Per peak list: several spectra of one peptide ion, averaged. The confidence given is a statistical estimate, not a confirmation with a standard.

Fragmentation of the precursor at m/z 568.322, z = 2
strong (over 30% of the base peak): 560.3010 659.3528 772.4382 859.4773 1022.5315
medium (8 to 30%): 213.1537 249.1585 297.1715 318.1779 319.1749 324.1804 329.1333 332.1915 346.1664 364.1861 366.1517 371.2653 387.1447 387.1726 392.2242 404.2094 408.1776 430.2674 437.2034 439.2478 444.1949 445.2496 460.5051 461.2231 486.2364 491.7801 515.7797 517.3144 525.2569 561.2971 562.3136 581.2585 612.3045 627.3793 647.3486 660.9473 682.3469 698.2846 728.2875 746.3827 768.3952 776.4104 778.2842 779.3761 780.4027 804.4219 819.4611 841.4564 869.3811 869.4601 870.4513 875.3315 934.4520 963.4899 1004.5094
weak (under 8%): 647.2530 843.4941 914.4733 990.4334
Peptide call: IYSLVVGEQK
Reliability: 99%
PTMs: none
Share of listed intensity explained: 45%
Bond coverage: 7 of 9
Order not shown by the fragments: E8-K10
Assignments:
internal LV: 213.1537
a(2): 249.1585
b(3)-H2O: 346.1664
b(3): 364.1861
y(3)-NH3: 387.1726
y(3): 404.2094
y(4)-NH3: 444.1949
y(4): 461.2231
y(5): 560.3010
y(5) M+1: 561.2971
y(6): 659.3528
y(7): 772.4382
y(8)-H2O: 841.4564
y(8): 859.4773
y(9)-H2O: 1004.5094
y(9): 1022.5315

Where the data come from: Sample organism: Zea mays. Peptides were fragmented with CID.